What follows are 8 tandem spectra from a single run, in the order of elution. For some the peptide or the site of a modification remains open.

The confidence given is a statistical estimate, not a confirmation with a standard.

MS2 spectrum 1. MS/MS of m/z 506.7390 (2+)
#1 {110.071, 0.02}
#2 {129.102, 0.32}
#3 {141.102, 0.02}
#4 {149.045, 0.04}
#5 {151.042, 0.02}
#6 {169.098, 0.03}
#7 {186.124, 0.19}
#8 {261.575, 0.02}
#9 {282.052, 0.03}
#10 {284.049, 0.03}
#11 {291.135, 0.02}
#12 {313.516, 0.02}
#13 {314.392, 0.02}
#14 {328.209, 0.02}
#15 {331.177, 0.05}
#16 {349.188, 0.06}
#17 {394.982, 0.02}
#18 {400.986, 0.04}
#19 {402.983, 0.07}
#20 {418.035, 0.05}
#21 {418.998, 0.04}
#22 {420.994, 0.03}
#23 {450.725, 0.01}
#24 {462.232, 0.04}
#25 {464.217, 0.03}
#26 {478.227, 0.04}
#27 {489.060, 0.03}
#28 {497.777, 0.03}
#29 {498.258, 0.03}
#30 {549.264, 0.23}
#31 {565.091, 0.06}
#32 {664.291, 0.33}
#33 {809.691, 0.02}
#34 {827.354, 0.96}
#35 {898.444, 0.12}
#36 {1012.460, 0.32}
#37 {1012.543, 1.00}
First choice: GKYDSSREA
Assignment confidence: firm, 98%
PTMs: none; Mass error: +1.3 ppm; Precursor neutral mass: 1011.463 Da
Fragment ions:
b2-NH3 169.098
b2 186.124
b3-H2O 331.177
b3 349.188
y4 462.232
b4 464.217
y8^2 478.227
y5 549.264
y6 664.291
y7 827.354

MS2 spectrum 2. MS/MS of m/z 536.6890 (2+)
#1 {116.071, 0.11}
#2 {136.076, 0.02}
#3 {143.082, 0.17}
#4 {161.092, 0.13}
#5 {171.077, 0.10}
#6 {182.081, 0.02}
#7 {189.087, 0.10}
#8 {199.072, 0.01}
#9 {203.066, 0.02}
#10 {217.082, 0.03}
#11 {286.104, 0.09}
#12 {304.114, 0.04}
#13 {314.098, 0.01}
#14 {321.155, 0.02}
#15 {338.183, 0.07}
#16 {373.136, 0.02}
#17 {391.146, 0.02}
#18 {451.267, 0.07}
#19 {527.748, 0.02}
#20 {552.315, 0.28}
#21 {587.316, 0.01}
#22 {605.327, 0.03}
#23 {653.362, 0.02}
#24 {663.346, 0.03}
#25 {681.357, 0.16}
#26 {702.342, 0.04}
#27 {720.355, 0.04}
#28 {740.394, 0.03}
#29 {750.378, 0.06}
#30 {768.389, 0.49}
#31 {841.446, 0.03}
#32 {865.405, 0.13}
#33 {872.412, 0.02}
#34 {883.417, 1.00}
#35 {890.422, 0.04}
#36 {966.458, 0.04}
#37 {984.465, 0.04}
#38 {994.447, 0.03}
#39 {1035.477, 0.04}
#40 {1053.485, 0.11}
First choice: unknown
Precursor neutral mass: 1071.363 Da
Seems to contain ions of: STDSETLRY/2 at m/z 536.25, with y1 182.081, b2 189.087, b3 304.114, y2 338.183, b4 391.146, y3 451.267, y4 552.315, y5 681.357, y6 768.389, y7 883.417, b8 890.422, y8 984.465

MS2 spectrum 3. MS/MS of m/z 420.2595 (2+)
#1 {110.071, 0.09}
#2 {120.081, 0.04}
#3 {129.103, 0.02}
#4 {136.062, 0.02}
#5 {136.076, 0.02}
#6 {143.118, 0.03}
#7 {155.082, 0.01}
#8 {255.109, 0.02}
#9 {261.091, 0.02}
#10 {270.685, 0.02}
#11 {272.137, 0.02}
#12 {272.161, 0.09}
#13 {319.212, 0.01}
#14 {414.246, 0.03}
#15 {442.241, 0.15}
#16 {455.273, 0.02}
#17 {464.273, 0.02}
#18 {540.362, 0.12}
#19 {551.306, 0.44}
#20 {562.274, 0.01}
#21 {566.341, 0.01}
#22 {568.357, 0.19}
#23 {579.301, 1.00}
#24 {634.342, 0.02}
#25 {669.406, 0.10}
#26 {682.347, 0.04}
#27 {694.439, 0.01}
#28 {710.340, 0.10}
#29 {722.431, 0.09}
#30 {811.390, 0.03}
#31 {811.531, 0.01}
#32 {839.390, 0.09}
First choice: AVRAGLVGP
Assignment confidence: fair, 75%
Precursor neutral mass: 838.504 Da
Fragment ions:
a2 143.118
y2-H2O 155.082
y3 272.161
b5 455.273
a6 540.362
b6 568.357
y7 669.406

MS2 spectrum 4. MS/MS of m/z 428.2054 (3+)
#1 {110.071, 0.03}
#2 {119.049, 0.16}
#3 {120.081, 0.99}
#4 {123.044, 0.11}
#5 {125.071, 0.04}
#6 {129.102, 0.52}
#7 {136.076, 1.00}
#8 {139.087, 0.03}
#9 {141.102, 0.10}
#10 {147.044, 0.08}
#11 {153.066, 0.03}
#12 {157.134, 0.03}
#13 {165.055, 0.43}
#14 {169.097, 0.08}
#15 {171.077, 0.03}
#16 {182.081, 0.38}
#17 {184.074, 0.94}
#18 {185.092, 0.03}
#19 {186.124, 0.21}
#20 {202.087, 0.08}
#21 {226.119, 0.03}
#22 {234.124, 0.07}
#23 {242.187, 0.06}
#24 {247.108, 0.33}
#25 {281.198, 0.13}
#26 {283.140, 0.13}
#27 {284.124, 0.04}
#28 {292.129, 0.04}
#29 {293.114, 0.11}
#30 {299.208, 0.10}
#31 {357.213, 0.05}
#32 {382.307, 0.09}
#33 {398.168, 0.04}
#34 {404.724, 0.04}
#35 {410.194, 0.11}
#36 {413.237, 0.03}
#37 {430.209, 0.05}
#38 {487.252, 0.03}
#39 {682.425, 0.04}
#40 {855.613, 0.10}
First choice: none found
Precursor neutral mass: 1281.594 Da

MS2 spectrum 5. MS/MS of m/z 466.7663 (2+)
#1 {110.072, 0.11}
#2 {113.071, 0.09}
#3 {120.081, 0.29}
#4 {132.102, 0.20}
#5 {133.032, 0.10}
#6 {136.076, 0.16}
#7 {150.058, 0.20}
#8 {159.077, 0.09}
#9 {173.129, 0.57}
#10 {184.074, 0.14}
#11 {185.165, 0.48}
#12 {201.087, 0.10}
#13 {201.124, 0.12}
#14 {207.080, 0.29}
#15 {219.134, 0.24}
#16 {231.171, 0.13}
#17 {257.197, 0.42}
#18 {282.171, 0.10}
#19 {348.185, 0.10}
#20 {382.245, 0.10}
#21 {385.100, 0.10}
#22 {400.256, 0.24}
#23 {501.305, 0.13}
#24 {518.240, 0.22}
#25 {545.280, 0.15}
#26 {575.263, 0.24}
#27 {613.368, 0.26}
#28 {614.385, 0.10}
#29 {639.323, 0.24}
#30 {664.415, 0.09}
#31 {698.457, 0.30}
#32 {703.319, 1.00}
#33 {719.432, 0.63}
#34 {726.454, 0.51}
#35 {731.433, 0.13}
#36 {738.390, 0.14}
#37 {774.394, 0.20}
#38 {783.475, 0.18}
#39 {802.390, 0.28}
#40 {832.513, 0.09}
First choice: KKADGLLGM
Assignment confidence: fair, 70%
Precursor neutral mass: 931.518 Da
Fragment ions:
y1 150.058
y2 207.080
b2 257.197
b6 613.368
a7 698.457
b7 726.454
b8 783.475

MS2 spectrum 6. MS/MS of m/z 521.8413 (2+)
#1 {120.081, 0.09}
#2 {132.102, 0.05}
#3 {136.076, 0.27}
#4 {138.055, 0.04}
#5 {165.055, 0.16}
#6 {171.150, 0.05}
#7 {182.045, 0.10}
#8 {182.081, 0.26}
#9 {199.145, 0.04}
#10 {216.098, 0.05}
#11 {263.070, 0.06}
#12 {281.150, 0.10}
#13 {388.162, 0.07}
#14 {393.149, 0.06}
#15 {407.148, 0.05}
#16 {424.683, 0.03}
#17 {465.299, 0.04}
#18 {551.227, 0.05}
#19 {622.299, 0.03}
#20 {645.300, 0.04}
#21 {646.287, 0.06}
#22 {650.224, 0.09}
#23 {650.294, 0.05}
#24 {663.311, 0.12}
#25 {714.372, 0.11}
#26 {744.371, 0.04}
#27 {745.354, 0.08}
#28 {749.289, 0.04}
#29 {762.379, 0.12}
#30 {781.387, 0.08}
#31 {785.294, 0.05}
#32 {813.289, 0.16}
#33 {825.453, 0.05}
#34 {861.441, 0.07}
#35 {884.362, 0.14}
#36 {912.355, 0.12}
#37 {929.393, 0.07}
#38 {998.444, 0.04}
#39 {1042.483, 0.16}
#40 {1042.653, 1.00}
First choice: none found
Precursor neutral mass: 1041.668 Da

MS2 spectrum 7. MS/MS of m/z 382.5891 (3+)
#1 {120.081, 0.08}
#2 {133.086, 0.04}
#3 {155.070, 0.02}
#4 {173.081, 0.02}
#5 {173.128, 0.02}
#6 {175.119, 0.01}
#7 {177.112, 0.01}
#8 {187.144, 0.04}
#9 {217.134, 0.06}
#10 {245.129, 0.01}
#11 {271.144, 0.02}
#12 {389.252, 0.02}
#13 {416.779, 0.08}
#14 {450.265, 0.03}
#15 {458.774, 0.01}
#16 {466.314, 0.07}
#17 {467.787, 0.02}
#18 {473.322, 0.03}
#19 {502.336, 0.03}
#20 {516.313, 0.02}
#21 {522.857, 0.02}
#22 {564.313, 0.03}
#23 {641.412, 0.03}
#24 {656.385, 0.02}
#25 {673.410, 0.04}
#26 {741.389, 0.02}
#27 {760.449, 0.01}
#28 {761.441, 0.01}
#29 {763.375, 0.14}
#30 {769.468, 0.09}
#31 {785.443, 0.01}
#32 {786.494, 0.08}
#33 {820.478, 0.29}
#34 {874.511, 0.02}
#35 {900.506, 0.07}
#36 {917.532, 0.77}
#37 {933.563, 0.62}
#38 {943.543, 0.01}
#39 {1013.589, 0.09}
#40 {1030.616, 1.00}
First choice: no reliable match
Precursor neutral mass: 1144.745 Da

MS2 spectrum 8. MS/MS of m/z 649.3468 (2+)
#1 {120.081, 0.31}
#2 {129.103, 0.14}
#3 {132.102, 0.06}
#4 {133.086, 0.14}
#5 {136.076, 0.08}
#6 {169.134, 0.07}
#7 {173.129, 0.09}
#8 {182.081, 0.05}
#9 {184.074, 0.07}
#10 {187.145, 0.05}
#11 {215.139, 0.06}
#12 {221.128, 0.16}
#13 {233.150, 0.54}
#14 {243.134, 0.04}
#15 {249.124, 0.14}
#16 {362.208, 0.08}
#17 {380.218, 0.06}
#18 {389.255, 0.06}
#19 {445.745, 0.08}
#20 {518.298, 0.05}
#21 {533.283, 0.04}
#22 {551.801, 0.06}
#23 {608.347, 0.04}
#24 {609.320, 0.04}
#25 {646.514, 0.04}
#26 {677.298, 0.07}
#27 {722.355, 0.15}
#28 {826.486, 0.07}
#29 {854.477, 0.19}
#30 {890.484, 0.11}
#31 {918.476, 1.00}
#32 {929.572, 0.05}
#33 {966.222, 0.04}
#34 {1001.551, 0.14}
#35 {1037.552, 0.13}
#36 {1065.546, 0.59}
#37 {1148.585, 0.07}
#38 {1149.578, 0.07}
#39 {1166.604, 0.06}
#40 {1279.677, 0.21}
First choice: KIFEM[Oxidation]GPVFTL
Assignment confidence: firm, 98%
PTMs: oxidation on M5; Mass error: +0.2 ppm; Precursor neutral mass: 1296.679 Da
Fragment ions:
F immonium 120.081
y1 132.102
y2-H2O 215.139
int FT-CO 221.128
y2 233.150
int FT 249.124
y3-H2O 362.208
y3 380.218
b3 389.255
b4 518.298
b6 722.355
b8-CH4SO 854.477
a8 890.484
b8 918.476
b9-CH4SO 1001.551
a9 1037.552
b9 1065.546
b10-H2O 1148.585
b10-H2O+i 1149.578
b10 1166.604

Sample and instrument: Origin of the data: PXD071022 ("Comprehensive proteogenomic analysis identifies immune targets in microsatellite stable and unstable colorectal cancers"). The sample was sourced from Homo sapiens. Conditions of this sample: material: primary tumor tissue (colon); clinical group: colorectal adenocarcinoma; extract: HLA class I peptides (W6/32 immunoprecipitation). Proteolytic digestion was not part of the sample preparation. For these measurements the instrument was Orbitrap Ascend.